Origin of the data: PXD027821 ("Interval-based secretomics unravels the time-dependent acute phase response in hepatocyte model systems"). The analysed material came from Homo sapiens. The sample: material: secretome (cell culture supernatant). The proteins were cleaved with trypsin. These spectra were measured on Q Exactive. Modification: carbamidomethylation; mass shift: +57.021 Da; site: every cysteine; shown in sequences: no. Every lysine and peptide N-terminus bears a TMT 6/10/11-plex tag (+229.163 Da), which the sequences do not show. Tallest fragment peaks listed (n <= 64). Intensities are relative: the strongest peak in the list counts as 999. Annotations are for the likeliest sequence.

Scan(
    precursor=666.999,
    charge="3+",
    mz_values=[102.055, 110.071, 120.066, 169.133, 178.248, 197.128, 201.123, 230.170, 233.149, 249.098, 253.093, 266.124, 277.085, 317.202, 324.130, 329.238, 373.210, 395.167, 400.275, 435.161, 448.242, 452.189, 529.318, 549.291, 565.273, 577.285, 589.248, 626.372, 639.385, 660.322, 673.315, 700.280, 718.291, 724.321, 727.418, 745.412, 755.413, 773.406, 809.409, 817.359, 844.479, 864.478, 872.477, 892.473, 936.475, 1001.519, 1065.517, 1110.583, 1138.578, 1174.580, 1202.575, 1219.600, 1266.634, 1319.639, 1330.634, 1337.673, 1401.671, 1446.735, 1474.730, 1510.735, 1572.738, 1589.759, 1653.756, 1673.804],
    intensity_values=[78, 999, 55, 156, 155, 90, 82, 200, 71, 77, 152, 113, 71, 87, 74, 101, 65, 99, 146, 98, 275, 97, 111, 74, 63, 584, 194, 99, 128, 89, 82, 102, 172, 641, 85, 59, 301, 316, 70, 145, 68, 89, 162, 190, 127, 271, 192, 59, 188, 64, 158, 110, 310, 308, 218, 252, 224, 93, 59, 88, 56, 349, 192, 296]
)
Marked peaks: y1 +T 120.066 | y2 +L 233.149 | b1 +S 317.202 | b2 +M 448.242 | b3 +E 577.285 | b4 +M[Oxidation] 724.321 | b6 +LV 936.475 | b7 +E 1065.517 | b8 +H 1202.575 | b9 +Q 1330.634 | b10 +A 1401.671 | b12 +HD 1653.756 | y1-H2O 102.055 | b4-CH4SO 660.322 | b5-CH4SO 773.406 | b6-CH4SO 872.477 | b7-CH4SO 1001.519 | b8-CH4SO 1138.578 | b9-CH4SO 1266.634 | b10-CH4SO 1337.673 | b11-CH4SO 1474.730 | b12-CH4SO 1589.759 | a3 549.291 | a8 1174.580 | internal-AHD 324.130 | internal-EHQ 395.167 | internal-QAHD 452.189 | H immonium 110.071 | intact tag 230.170
Candidate: SMEM[Oxidation]LVEHQAHDILT
Confidence: confident
Modifications: oxidation on M4; Share of listed intensity explained: 60%; Protein's organism: Homo sapiens; Neutral mass: 1997.975 Da; Order not shown by the fragments: L5-V6, H11-D12